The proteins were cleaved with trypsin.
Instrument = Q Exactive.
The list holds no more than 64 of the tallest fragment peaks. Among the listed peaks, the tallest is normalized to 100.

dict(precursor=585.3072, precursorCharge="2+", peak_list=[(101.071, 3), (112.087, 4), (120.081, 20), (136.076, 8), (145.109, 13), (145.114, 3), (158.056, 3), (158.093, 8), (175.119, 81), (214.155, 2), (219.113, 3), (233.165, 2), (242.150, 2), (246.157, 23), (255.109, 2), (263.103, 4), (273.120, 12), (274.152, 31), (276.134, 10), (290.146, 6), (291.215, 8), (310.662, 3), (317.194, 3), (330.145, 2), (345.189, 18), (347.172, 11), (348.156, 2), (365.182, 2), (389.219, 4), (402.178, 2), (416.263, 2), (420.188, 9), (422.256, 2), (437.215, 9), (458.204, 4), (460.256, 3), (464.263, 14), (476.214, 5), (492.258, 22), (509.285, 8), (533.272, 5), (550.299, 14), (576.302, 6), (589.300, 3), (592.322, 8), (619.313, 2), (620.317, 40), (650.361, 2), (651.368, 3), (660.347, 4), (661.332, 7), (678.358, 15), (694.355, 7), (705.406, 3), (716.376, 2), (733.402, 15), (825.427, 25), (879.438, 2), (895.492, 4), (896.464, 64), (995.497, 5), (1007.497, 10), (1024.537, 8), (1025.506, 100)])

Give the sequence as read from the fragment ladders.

The precursor's neutral mass is 1168.600 Da, given m/z 585.3072 and charge 2+.

Series: y; read from: C-terminus; start: water plus a proton (19.018):
y1 175.119: +156.101 = R
y2 290.146: +115.027 = D
y3 437.215: +147.069 = F
y4 550.299: +113.084 = L/I
y5 678.358: +128.059 = Q
y6 825.427: +147.069 = F
y7 896.464: +71.037 = A
From the end of the y ladder to the whole peptide (MH+): 273.14 = E with the terminal +144.10

We read the b series from the N-terminus, starting from a proton (1.007):
b1 274.152: +273.145 = E with the terminal +144.10
b2 345.189: +71.037 = A
b3 492.258: +147.069 = F
b4 620.317: +128.059 = Q
b5 733.402: +113.085 = L/I
b7 995.497: +262.095 = a gap that could be D + F, or M + M
MH+ less water exceeds the last b ion by 156.10, corresponding to R

Result: (+144.10)-EAFQLFDR, 1168.600 Da (calculated). Caveat: nothing in these steps tells L from I.

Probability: 99%
Fragment assignments:
ion	m/z
immonium Q	101.071
immonium R-NH3	112.087
immonium F	120.081
cleaved tag	145.109
y1-NH3	158.093
y1	175.119
QL-CO internal	214.155
AF internal	219.113
QL internal	242.150
a1	246.157
FD internal	263.103
y2-NH3	273.120
b1	274.152
FQ internal	276.134
y2	290.146
a2	317.194
b2	345.189
AFQ internal	347.172
FQL internal	389.219
y3-NH3	420.188
y3	437.215
AFQL internal	460.256
a3	464.263
b3	492.258
y4-NH3	533.272
y4	550.299
precursor-H2O++	576.302
a4	592.322
b4	620.317
y5-H2O	660.347
y5-NH3	661.332
y5	678.358
a5	705.406
b5-NH3	716.376
b5	733.402
y6	825.427
y7-NH3	879.438
y7	896.464
b7	995.497